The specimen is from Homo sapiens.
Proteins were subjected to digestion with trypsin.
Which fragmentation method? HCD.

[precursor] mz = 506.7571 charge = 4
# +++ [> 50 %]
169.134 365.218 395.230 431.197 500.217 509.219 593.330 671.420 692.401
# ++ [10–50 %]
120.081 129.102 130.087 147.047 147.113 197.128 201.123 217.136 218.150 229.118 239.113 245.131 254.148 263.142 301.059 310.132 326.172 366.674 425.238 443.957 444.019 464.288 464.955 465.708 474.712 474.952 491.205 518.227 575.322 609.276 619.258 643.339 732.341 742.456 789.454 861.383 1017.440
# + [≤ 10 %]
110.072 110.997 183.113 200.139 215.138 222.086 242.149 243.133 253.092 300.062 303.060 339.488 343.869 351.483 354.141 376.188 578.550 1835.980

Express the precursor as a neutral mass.
The calculation (m/z − 1.00728) × 4 returns 2022.999 Da.

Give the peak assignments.
147.11	y1 +K
218.15	y2 +A
365.22	y3 +F
183.11	y3^2
464.29	y4 +V
593.33	y5 +E
692.40	y6 +V
789.45	y7 +P
395.23	y7^2
239.11	b2 +TH
354.14	b3 +D
491.21	b4 +H
619.26	b5 +Q
310.13	b5^2
732.34	b6 +L
366.67	b6^2
861.38	b7 +E
431.20	b7^2
474.71	b8^2 +S
518.23	b9^2 +S
129.10	y1-H2O
130.09	y1-NH3
200.14	y2-H2O
201.12	y2-NH3
575.32	y5-H2O
465.71	b8-H2O^2
1017.44	b9-H2O
509.22	b9-H2O^2
609.28	b11-H2O^2
169.13	int(PV-CO)
197.13	int(PV)
215.14	int(LE-CO)
229.12	int(VE)
242.15	int(QL)
243.13	int(LE)
253.09	int(HD)
326.17	int(PVE)
376.19	int(EVF)
425.24	int(PVEV)
110.07	imm H
120.08	imm F

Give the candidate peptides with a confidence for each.
THDHQLESSLSPVEVFAK 0.99

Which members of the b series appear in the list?
b2, b3, b4, b5, b6, b7, b8 and b9.

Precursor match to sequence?
The calculated m/z is 506.7575, so the error is -0.9 ppm.